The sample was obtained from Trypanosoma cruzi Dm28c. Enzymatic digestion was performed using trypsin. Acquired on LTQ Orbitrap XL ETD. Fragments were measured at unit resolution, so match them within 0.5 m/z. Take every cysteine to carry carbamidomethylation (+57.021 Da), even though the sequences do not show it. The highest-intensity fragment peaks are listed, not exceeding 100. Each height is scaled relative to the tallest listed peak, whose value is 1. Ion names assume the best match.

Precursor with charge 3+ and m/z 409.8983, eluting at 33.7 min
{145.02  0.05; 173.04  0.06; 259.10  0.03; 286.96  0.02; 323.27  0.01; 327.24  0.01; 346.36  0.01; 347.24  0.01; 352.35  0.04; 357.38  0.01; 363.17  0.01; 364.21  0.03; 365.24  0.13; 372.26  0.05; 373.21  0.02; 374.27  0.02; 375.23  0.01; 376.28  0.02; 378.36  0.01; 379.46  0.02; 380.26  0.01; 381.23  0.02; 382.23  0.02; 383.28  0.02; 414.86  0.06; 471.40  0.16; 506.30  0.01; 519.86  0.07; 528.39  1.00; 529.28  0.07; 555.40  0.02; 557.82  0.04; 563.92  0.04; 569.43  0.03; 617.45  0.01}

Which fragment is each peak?
365.24 y6(2+), 414.86 y7(2+), 471.40 y8(2+), 528.39 y9(2+), 563.92 y10(2+), 173.04 b2, 286.96 b3, 382.23 b4-H2O, 145.02 a2, 372.26 a4

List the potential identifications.
TANLVPDSVRR
Estimated confidence: 0.99
Competing matches: none

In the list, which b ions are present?
b2 and b3.